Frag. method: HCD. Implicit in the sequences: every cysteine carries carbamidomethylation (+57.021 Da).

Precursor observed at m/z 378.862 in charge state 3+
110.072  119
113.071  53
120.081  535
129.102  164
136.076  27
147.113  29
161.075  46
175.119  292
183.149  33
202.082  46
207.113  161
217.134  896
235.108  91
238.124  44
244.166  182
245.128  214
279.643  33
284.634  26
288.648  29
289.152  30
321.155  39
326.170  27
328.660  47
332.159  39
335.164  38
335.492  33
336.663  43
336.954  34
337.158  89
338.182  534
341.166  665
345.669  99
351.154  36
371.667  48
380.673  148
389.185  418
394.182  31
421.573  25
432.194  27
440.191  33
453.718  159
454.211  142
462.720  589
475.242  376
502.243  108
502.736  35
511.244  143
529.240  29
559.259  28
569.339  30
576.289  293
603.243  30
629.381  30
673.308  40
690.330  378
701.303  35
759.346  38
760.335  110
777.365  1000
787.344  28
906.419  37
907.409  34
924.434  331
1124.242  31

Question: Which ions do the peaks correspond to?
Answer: 110.072 -> immonium H, 120.081 -> immonium F, 136.076 -> immonium Y, 175.119 -> y1+, 183.149 -> a2+, 202.082 -> internal SN, 207.113 -> internal FS-CO, 217.134 -> internal PF-CO, 235.108 -> internal FS, 238.124 -> y3++, 245.128 -> internal PF, 279.643 -> y4-H2O++, 288.648 -> y4++, 321.155 -> y2-NH3+, 332.159 -> internal PFS, 336.663 -> y5-H2O++, 337.158 -> y5-NH3++, 338.182 -> y2+, 341.166 -> y8+++, 345.669 -> y5++, 380.673 -> y6-NH3++, 389.185 -> y6++, 440.191 -> internal SNTH, 453.718 -> y7-H2O++, 454.211 -> y7-NH3++, 462.720 -> y7++, 475.242 -> y3+, 502.243 -> y8-H2O++, 502.736 -> y8-NH3++, 511.244 -> y8++, 559.259 -> y4-NH3+, 576.289 -> y4+, 673.308 -> y5-NH3+, 690.330 -> y5+, 759.346 -> y6-H2O+, 760.335 -> y6-NH3+, 777.365 -> y6+, 906.419 -> y7-H2O+, 907.409 -> y7-NH3+, 924.434 -> y7+

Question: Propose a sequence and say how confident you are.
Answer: IPFSNTHYR
How sure: 99%